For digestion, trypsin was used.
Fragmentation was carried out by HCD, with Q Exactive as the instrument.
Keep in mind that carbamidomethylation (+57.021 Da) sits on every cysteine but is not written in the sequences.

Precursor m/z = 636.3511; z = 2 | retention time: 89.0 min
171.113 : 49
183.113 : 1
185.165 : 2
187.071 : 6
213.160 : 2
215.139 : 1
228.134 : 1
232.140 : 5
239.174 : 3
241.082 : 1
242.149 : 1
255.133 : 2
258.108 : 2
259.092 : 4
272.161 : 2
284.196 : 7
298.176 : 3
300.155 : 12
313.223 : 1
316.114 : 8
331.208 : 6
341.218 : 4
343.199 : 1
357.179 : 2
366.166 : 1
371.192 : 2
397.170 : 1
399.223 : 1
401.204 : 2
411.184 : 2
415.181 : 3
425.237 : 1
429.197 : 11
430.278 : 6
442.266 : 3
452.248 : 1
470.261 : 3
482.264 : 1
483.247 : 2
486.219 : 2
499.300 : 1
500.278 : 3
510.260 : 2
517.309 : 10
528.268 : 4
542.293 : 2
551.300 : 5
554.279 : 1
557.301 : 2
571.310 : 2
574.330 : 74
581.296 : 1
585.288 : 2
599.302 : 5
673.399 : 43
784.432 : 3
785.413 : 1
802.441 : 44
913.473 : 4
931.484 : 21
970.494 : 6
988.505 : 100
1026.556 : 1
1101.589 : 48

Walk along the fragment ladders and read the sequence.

Given a precursor m/z of 636.3511 and a charge of 2+, the neutral mass equals 1270.688 Da.

The y-ion series, read from the C-terminus, with a start of 19.018 (water plus a proton):
y2 232.140: +213.122 = a gap that may be G + R, or N + V (this step gives no order)
y3 331.208: +99.068 = V
y4 430.278: +99.070 = V
y5 517.309: +87.031 = S
y6 574.330: +57.021 = G
y7 673.399: +99.069 = V
y8 802.441: +129.042 = E
y9 931.484: +129.043 = E
y10 988.505: +57.021 = G
y11 1101.589: +113.084 = L/I
How far from the last y ion to MH+? 170.11 = a gap that may be A + V, or G + L/I (this step gives no order)

b-ion ladder, read starting at the N-terminus, from a single proton (1.007):
b2 171.113: +170.106 = a gap that may be A + V, or G + L/I (this step gives no order)
b3 284.196: +113.083 = L/I
b4 341.218: +57.022 = G
b5 470.261: +129.043 = E
b6 599.302: +129.041 = E

So far the sequence reads [170.106]LGEEVGSVV[213.122], with masses in place of the unread parts. I and L are not distinguished.

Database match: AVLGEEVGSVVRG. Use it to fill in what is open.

170.106 Da is AV, whose residues add up to 170.106.
213.122 Da is RG, whose residues add up to 213.123.
Peptide mass: 1270.688 Da (calculated).

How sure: confident, 99%
Annotated peaks: 232.14 y2; 331.21 y3; 430.28 y4; 517.31 y5; 574.33 y6; 673.40 y7; 802.44 y8; 931.48 y9; 988.51 y10; 1101.59 y11; 551.30 y11^2; 171.11 b2; 284.20 b3; 341.22 b4; 470.26 b5; 599.30 b6; 499.30 y5-H2O; 500.28 y5-NH3; 557.30 y6-NH3; 784.43 y8-H2O; 785.41 y8-NH3; 913.47 y9-H2O; 970.49 y10-H2O; 542.29 y11-H2O^2; 452.25 b5-H2O; 581.30 b6-H2O; 313.22 a4; 442.27 a5; 571.31 a6; 185.17 int VL-CO; 187.07 int GE; 213.16 int VL; 241.08 int EE-H2O; 259.09 int EE; 300.16 int LGE; 316.11 int GEE; 343.20 int VGSV; 399.22 int VLGE; 415.18 int GEEV; 429.20 int LGEE